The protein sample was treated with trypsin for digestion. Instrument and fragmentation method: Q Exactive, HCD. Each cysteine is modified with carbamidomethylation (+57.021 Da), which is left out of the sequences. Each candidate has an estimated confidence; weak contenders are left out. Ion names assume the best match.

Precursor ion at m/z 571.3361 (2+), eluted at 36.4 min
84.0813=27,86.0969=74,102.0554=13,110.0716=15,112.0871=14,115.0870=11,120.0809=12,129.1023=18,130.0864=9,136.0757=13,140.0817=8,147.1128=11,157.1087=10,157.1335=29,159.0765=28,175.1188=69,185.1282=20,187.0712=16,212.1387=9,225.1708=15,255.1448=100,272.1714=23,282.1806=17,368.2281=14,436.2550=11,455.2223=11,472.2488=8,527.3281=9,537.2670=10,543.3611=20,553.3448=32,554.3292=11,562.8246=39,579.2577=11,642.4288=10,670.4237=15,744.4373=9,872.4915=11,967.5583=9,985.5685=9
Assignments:
- 175.1188: y1+ +R
- 472.2488: y4+ +PAE
- 872.4915: y8+
- 985.5685: y9+ +L
- 670.4237: b6+
- 967.5583: b9+ +PAE
- 157.1087: y1-H2O+
- 455.2223: y4-NH3+
- 553.3448: b5-H2O+
- 554.3292: b5-NH3+
- 642.4288: a6+
- 562.8246: precursor-NH3++
- 86.0969: imm L/I
- 102.0554: imm E
- 112.0871: imm R-NH3
Putative IDs:
* RLSITVPAER, 0.90
PTMs: none | Monoisotopic mass: 1140.6615 Da | Error: -3.4 ppm | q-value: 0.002 | Observed mass: 1140.658 Da | Residues whose order the peaks leave open: S3-V6, P7-E9